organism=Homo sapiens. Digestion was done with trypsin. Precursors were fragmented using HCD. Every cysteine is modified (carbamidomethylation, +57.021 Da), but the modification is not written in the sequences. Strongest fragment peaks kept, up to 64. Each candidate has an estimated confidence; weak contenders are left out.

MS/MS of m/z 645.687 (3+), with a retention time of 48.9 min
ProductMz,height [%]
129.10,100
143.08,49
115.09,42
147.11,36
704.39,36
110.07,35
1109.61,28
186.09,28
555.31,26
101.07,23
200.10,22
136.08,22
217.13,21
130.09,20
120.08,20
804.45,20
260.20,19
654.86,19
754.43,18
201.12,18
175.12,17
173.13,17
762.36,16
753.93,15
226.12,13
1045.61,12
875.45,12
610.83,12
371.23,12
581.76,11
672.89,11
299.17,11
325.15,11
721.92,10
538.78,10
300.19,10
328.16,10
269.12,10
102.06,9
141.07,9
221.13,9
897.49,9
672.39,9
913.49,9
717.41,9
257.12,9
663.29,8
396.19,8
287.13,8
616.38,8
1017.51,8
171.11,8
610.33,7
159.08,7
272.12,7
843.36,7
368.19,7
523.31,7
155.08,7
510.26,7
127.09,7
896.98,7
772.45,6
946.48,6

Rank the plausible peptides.
AAGQTVVAQPVHM(+15.99)QQLLK
Certainty: confident
Close rivals: n/a

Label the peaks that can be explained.
y1 147.11
y2 260.20
y7 913.49
y9 1109.61
y9++ 555.31
y11++ 654.86
y12++ 704.39
y13++ 753.93
y14++ 804.45
y16++ 896.98
b2 143.08
b3 200.10
b4 328.16
y1-H2O 129.10
y1-NH3 130.09
y9-CH4SO 1045.61
y9-CH4SO++ 523.31
y10-NH3++ 610.83
y12-CH4SO++ 672.39
y13-CH4SO++ 721.92
y14-CH4SO++ 772.45
b6-H2O 510.26
a2 115.09
int. VA 171.11
int. TV-CO 173.13
int. GQ 186.09
int. TV 201.12
int. QP 226.12
int. QQ 257.12
int. GQT-H2O 269.12
int. GQT 287.13
int. VAQ 299.17
int. TVV 300.19
int. TVVA 371.23
immonium Q 101.07
immonium H 110.07
y12-CH4SO++ isotope 672.89
y13++ isotope 754.43
y16++ isotope 897.49

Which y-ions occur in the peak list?
y1, y2, y7, y9, y11, y12, y13, y14 and y16.

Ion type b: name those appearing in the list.
b2, b3 and b4.